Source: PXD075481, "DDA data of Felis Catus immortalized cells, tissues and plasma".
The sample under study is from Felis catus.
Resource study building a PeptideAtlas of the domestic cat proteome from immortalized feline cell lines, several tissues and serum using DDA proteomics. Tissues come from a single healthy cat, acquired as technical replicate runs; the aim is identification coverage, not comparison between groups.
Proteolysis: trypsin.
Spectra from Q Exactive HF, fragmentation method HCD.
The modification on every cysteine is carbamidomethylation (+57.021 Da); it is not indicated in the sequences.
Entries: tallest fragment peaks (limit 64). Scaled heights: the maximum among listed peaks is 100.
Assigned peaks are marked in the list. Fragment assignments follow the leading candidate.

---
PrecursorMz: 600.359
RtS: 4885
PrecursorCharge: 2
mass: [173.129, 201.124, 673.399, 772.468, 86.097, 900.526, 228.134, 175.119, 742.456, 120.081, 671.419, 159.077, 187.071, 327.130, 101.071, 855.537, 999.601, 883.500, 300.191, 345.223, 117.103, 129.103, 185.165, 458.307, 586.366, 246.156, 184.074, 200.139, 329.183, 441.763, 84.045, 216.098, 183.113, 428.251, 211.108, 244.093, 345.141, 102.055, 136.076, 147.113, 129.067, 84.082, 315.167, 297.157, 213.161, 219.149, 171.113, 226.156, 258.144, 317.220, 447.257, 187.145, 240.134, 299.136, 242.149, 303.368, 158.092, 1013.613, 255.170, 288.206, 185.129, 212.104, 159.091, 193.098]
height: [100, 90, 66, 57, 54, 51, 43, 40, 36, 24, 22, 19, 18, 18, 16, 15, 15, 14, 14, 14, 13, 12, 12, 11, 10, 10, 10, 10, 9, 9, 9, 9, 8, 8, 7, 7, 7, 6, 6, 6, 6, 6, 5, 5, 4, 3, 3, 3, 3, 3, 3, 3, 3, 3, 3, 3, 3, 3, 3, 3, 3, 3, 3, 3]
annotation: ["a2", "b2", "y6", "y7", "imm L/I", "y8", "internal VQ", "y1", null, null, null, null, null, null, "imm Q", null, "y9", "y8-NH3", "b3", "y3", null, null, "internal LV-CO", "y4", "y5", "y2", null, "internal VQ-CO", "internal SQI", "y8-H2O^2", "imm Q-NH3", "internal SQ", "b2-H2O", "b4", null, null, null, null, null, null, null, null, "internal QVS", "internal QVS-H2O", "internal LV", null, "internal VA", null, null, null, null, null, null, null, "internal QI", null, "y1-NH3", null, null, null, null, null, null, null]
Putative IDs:
  SLVQVSQIVAR	99%
Formula: C52H94N16O16
Theoretical neutral mass: 1198.7034 Da
Cleavages seen: 9 of 10
Precursor neutral mass: 1198.703 Da
Order not shown by the fragments: S1-L2